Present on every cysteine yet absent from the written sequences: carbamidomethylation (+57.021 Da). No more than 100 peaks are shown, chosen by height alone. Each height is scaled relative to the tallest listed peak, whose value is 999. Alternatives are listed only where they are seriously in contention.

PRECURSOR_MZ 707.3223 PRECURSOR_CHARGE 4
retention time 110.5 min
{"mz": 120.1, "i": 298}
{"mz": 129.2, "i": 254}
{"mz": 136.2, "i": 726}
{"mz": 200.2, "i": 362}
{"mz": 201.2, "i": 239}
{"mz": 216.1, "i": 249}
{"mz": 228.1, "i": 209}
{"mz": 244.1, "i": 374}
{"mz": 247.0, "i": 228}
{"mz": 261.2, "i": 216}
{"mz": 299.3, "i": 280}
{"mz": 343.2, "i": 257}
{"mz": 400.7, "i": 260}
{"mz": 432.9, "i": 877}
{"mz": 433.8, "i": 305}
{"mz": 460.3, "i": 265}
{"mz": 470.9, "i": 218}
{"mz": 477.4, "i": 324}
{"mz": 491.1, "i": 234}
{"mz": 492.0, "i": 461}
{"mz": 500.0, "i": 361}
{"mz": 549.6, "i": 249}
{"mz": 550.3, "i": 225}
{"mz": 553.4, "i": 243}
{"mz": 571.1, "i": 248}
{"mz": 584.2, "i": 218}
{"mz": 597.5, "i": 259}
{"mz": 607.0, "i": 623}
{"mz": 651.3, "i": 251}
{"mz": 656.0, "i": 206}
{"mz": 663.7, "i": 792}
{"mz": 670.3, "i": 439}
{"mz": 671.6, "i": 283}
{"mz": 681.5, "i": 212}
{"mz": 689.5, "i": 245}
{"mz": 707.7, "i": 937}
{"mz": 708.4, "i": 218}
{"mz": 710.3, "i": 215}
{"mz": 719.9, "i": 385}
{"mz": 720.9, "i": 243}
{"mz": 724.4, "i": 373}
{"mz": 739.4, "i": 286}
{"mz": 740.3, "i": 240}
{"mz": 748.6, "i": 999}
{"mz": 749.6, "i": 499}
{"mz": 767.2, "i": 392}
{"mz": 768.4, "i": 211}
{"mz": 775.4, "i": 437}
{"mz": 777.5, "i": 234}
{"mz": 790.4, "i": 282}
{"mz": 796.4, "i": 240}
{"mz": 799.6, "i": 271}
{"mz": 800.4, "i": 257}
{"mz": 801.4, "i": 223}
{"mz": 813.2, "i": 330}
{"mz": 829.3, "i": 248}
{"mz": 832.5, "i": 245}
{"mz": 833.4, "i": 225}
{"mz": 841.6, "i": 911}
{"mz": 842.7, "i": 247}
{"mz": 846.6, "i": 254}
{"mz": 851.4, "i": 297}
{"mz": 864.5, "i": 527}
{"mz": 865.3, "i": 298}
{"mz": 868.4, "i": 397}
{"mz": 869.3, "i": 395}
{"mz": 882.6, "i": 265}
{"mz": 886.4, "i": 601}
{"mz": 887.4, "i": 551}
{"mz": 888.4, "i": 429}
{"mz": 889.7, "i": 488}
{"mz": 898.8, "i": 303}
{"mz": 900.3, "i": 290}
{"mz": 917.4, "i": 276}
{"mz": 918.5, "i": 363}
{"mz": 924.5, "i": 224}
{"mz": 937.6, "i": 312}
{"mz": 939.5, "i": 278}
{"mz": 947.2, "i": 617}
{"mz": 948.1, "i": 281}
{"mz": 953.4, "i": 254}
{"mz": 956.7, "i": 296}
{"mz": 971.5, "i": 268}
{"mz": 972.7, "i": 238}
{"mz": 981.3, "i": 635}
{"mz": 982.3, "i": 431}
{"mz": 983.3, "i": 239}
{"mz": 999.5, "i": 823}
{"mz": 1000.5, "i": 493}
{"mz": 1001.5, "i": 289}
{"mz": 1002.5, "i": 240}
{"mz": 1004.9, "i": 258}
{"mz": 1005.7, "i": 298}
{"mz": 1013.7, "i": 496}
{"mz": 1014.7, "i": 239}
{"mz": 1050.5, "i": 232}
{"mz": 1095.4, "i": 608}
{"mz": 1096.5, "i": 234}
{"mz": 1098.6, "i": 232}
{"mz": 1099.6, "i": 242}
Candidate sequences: {"EIDGRDSDLLVDGDLGEYDFYEYK": "90%"}
Modified residues: none | Mass error: +1.6 ppm | Explained intensity: 9% | Bond coverage: 1 of 23 | Source protein: Collagen alpha-1(XI) chain (COL11A1, P12107) | Protein positions: 364-387 | Observed mass: 2825.260 Da | Order not shown by the fragments: E1-Y18, D19-K24
Interpreted peaks: y6++ at 432.9, Imm-Y at 136.2, y6 at 864.5, Imm-F at 120.1, y6 13C at 865.3, y1-H2O at 129.2, b5-H2O at 553.4

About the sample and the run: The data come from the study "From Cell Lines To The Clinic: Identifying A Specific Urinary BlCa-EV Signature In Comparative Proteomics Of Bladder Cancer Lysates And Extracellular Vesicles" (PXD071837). Source species: Homo sapiens. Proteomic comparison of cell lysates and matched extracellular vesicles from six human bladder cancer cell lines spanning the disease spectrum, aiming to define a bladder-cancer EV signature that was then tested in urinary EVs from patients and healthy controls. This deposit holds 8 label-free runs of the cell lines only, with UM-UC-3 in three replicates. Peptides were generated by digestion with trypsin. These are HCD spectra acquired on Orbitrap Eclipse. Low-resolution MS/MS; allow 0.5 m/z on fragment masses.